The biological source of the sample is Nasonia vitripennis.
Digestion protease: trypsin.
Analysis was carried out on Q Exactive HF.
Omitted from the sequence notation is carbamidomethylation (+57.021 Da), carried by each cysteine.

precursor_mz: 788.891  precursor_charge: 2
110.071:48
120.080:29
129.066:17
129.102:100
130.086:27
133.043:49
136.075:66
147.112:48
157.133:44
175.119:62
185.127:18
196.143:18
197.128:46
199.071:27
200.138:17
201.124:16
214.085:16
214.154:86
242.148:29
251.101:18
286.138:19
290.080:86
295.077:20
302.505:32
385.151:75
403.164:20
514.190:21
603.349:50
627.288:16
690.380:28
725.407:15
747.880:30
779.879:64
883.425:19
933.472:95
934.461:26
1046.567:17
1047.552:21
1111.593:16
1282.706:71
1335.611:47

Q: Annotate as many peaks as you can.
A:
- y1+ +K, 147.112
- y5+, 603.349
- y6+ +S, 690.380
- y8+ +NE, 933.472
- y11+ +CEI, 1335.611
- b2+ +QI, 242.148
- y1-H2O+, 129.102
- y1-NH3+, 130.086
- y10-CH4SO+, 1111.593
- b3-NH3+, 385.151
- b4-NH3+, 514.190
- a2+, 214.154
- prec-H2O++, 779.879
- internal-ICE, 403.164
- immonium C(cam), 133.043

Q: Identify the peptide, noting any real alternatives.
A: QICEINESPVM[+15.9949]LK, very high

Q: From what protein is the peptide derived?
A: COP9 signalosome complex subunit 6 (100122872, A0A7M7GBS3), residues 174 to 186.

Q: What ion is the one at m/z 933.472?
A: m/z 933.472, ion y8+, the last 8 residues (NESPVMLK), charge 1+.

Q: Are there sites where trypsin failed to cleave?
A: No missed sites.